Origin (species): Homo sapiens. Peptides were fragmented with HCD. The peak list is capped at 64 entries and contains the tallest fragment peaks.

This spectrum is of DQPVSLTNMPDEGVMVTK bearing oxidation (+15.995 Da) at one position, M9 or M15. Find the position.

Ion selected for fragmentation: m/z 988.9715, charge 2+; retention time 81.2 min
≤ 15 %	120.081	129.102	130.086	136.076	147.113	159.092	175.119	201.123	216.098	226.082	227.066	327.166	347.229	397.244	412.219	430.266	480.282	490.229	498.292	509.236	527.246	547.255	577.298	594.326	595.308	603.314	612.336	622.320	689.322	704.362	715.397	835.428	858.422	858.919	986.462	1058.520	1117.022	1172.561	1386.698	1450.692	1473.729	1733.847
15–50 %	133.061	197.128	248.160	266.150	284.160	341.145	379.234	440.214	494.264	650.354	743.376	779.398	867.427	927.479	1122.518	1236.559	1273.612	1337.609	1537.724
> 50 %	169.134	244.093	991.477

Localized to M15: DQPVSLTNMPDEGVM[Oxidation]VTK. Take y4 at 494.264, y7 at 779.398 and y9 at 991.477: this evidence fits M15 and not M9.

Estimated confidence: firm, 99%
Fragment annotation:
129.102 → y1-H2O
130.086 → y1-NH3
147.113 → y1
169.134 → int(PV-CO)
197.128 → int(PV)
201.123 → int(SL)
216.098 → a2
226.082 → b2-H2O
227.066 → b2-NH3
244.093 → b2
248.160 → y2
266.150 → int(PVS-H2O)
284.160 → int(PVS)
341.145 → b3
347.229 → y3
397.244 → int(PVSL)
412.219 → a4
430.266 → y4-CH4SO
440.214 → b4
494.264 → y4
498.292 → int(PVSLT)
509.236 → b5-H2O
527.246 → b5
612.336 → int(PVSLTN)
622.320 → b6-H2O
650.354 → y6
715.397 → y7-CH4SO
779.398 → y7
835.428 → y16-CH4SO(2+)
858.422 → y16-H2O(2+)
858.919 → y16-NH3(2+)
867.427 → y16(2+)
927.479 → y9-CH4SO
986.462 → b9
991.477 → y9
1058.520 → y10-CH4SO
1122.518 → y10
1172.561 → y11-CH4SO
1236.559 → y11
1273.612 → y12-CH4SO
1337.609 → y12
1386.698 → y13-CH4SO
1450.692 → y13
1473.729 → y14-CH4SO
1537.724 → y14
1733.847 → y16